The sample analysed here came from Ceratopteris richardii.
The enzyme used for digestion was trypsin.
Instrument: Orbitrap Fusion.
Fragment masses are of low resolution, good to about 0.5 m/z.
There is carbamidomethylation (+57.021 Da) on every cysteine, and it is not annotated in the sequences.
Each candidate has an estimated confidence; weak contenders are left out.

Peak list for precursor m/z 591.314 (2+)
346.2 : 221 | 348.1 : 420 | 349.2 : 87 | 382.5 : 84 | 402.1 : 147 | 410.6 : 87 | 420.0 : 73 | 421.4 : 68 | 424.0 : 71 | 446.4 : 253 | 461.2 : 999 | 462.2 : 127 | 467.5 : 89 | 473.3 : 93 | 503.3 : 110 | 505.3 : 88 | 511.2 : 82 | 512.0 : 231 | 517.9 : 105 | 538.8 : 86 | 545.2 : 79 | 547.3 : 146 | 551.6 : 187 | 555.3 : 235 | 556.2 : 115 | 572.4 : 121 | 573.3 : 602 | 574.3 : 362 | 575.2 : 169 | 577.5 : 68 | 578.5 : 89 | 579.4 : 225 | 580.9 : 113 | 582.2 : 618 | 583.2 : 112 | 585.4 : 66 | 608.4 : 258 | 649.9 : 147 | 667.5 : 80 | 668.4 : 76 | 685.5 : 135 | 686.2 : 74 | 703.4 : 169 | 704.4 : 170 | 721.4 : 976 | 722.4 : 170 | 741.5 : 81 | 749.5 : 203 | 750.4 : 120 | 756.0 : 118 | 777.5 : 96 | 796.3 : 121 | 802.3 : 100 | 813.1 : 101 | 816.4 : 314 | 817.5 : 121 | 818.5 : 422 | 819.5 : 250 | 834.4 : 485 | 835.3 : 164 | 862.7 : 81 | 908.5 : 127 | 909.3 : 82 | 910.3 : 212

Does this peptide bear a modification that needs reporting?
None to report.

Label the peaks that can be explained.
{"y4 or b4": 461.2, "y6": 721.4, "p-H2O++": 582.2, "b7": 834.4, "y7": 818.5, "y3": 348.1, "b7-H2O": 816.4, "y5": 608.4, "y7 iso1": 819.5, "b3-H2O": 346.2, "y6 iso1": 722.4, "b6-H2O or y6-H2O": 703.4, "b7 iso1": 835.3, "b7-H2O iso1": 817.5}

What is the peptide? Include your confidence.
YSIPLFLSQN
Confidence: secure

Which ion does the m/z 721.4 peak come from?
m/z 721.4 corresponds to y6, i.e. the last 6 residues (LFLSQN), charge 1+.

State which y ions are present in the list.
y3, y5, y6 and y7.

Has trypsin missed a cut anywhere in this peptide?
Missed cleavages: none.